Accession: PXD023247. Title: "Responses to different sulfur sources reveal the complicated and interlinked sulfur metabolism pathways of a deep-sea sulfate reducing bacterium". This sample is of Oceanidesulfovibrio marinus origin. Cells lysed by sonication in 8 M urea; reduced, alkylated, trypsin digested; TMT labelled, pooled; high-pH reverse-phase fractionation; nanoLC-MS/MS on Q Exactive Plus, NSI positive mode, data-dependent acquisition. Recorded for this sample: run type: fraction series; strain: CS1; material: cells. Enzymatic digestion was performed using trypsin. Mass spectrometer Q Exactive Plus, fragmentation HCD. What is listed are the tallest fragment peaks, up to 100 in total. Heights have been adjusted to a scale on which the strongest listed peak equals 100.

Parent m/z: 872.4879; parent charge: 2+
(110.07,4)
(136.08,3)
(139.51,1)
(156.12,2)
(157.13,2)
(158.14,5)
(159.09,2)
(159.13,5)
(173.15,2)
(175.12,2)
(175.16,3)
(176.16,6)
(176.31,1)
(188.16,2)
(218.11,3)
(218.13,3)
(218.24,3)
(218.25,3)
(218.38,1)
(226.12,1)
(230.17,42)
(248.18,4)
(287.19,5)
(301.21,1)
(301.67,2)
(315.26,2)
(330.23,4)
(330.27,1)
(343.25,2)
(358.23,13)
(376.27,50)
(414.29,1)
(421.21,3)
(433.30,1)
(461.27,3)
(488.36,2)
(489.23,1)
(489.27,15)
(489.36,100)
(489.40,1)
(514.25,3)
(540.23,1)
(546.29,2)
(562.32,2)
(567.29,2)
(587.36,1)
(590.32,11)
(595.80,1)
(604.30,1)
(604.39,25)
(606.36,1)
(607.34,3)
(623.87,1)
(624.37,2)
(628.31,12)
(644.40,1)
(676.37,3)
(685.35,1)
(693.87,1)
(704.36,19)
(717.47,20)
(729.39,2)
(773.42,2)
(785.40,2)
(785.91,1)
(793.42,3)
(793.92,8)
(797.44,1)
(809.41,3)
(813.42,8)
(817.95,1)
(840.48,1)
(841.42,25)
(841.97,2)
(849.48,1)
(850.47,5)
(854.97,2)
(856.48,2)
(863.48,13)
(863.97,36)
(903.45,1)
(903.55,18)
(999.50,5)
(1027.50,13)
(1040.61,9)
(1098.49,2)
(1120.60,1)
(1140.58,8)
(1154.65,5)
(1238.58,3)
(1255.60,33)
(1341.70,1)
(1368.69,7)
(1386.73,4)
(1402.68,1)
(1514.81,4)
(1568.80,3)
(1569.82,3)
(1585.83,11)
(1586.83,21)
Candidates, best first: {"(+229.16)-GAMTNHWIDIK(+229.16)": "very high"}
PTMs: a TMT 6/10/11-plex tag on the N-terminus and a TMT 6/10/11-plex tag on K11 | Monoisotopic mass: 1742.9544 Da | Cleavages seen: 10 of 10 | Protein match: Formate dehydrogenase-N subunit alpha (fdnG, A0ABX6NFB8) | Species: Oceanidesulfovibrio marinus | Measured neutral mass: 1742.961 Da | Residues whose order the peaks leave open: none
Ion assignments: 110.07 = immonium H, 159.09 = immonium W, 230.17 = cleaved tag, 287.19 = b_1+, 330.23 = a_2+, 358.23 = b_2+, 376.27 = y_1+, 421.21 = b_6++, 461.27 = a_3+, 489.27 = b_3+, 489.36 = y_2+, 514.25 = b_7++, 562.32 = a_4+, 587.36 = y_3-NH3+, 590.32 = b_4+, 604.39 = y_3+, 628.31 = b_9++, 676.37 = a_5+, 685.35 = y_9-NH3++, 693.87 = y_9++, 704.36 = b_5+, 717.47 = y_4+, 729.39 = y_10++, 813.42 = a_6+, 841.42 = b_6+, 863.48 = precursor-H2O++, 863.97 = precursor-NH3++, 903.55 = y_5+, 999.50 = a_7+, 1027.50 = b_7+, 1040.61 = y_6+, 1140.58 = b_8+, 1154.65 = y_7+, 1238.58 = b_9-NH3+, 1255.60 = b_9+, 1368.69 = b_10+, 1386.73 = y_9+